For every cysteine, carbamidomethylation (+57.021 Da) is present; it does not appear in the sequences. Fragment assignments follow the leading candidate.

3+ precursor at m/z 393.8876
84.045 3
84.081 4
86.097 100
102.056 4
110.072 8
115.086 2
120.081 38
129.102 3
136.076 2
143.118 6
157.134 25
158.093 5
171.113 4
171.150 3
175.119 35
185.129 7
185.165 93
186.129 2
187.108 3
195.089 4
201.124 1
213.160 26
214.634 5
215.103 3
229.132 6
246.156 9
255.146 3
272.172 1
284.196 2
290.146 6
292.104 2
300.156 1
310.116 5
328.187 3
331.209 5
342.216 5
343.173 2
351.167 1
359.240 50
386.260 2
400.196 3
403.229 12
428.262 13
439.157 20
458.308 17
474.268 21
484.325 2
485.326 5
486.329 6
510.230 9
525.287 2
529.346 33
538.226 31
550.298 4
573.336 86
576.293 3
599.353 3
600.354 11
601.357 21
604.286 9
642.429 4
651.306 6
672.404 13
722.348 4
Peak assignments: y(1) +R (175.119); y(2) +A (246.156); y(3) +L (359.240); y(4) +V (458.308); y(5) +A (529.346); y(6) +I (642.429); b(2) +HG (195.089); b(3) +D (310.116); b(4) +E (439.157); b(5) +V (538.226); b(6) +I (651.306); b(7) +A (722.348); y(1)-NH3 (158.093); y(2)-NH3 (229.132); y(3)-NH3 (342.216); b(3)-H2O (292.104); a(5) (510.230); int. AV-CO (143.118); int. IA-CO (157.134); int. AV (171.113); int. IA (185.129); int. VI-CO (185.165); int. VI (213.160); int. VIA (284.196); imm. E-H2O (84.045); imm. L/I (86.097); imm. E (102.056); imm. H (110.072)
Suggested sequence: HGDEVIAVLAR 99%
Modified residues: none | Explained intensity: 63% | Bond coverage: 9 of 10 | From protein: histidine kinase (FRAAL6000, Q0RD49) | Organism: Frankia alni | Precursor neutral mass: 1178.641 Da | Residues whose order the peaks leave open: H1-G2
Probable co-eluting peptide: RADGFGFPGVR (3+), giving y(3) (331.209); b(3) (343.173); b(4) (400.196); y(4) (428.262); b(6) (604.286)

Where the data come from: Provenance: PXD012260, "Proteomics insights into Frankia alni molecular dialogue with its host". Source organism: Frankia alni ACN14a. Protease for the digest: trypsin. MS instrument: Q Exactive.